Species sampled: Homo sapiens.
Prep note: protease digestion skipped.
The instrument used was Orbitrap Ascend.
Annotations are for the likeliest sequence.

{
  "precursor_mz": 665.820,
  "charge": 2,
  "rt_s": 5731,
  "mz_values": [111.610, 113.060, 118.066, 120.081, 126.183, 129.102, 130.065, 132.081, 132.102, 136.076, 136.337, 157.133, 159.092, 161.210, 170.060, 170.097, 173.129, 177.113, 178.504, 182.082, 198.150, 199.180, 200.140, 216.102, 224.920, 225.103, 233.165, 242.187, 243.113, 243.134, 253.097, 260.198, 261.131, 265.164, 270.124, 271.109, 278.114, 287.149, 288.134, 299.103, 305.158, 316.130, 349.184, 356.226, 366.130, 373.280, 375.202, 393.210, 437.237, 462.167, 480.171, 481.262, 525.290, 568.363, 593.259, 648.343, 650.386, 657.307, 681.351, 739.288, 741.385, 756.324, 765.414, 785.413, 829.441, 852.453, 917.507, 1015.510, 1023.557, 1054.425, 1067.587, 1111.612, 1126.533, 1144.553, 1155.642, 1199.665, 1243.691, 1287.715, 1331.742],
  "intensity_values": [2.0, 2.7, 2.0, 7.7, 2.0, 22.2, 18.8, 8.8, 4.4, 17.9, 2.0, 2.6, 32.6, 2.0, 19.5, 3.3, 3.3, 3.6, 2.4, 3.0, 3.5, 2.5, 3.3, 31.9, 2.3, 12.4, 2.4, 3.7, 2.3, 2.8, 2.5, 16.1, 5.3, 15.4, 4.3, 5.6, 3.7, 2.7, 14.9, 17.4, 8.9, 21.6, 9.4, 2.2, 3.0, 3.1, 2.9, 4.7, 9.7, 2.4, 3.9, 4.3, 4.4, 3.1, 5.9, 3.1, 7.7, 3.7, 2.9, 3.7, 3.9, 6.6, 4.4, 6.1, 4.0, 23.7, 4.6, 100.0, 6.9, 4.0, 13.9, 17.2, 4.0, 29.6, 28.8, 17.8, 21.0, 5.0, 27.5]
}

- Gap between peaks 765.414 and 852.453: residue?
  The interval measures 87.039 and matches serine (S), residue mass 87.032.

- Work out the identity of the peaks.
  y1 132.102; imm(Y) 136.076; imm(W) 159.092; y2-18 242.187; y2 260.198; a2 288.134; b2 316.130; NIK internal 356.226; YSD internal 366.130; y3 373.280; SDYN internal 480.171; y5 650.386; parent-17^2 657.307; y6 765.414; y7 852.453; y8 1015.510; b8-17 1054.425; y9-18 1126.533; y9 1144.553

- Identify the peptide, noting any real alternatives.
  * WEYSDYNIKL (0.99)

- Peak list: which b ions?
  b2.

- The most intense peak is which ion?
  The peak at m/z 1015.510 is the ion y8, which here means the last 8 residues (YSDYNIKL), charge 1+.